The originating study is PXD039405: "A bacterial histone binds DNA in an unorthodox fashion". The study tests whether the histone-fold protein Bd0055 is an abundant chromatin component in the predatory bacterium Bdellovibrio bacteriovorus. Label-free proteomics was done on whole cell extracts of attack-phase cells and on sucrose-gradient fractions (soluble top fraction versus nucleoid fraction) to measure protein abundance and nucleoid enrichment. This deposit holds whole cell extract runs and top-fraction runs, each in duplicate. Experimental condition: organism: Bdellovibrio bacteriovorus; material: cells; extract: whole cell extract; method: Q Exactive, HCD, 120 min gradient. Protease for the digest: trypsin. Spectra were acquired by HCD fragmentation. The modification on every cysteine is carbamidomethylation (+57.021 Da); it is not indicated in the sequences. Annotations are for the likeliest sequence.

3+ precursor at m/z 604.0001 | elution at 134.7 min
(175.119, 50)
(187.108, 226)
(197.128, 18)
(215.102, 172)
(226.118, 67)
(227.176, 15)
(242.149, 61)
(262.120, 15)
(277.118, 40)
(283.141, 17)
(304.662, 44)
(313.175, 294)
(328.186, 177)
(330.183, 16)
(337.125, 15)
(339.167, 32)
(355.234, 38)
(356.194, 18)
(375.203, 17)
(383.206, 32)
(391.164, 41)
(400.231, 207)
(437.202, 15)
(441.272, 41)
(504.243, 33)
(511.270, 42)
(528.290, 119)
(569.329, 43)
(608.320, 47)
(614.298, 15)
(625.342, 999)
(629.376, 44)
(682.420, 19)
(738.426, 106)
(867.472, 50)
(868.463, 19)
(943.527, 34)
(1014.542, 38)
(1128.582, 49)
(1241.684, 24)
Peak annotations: 175.119 y1 +R, 400.231 y4 +GPA, 528.290 y5 +Q, 625.342 y6 +P, 313.175 y6^2, 738.426 y7 +I, 867.472 y8 +E, 1014.542 y9 +F, 1128.582 y10 +N, 215.102 b2 +DV, 328.186 b3 +L, 441.272 b4 +L, 569.329 b5 +Q, 682.420 b6 +L, 943.527 b8 +NF, 383.206 y4-NH3, 608.320 y6-NH3, 304.662 y6-NH3^2, 187.108 a2, 226.118 internal-PQ, 227.176 internal-LL, 242.149 internal-LQ, 262.120 internal-NF, 277.118 internal-FE, 283.141 internal-PQG, 355.234 internal-LLQ, 356.194 internal-QLN, 375.203 internal-LNF, 391.164 internal-NFE, 504.243 internal-LNFE
Best candidate: DVLLQLNFEIPQGPAR
Match confidence: 99%
PTMs: none
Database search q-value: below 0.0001
Protein match: DUF5020 domain-containing protein (B9G79_03115, A0A1Z3N5E7)
Taxon: Bdellovibrio bacteriovorus
Observed mass: 1808.978 Da
Stretches of unproven order: D1-V2, G13-A15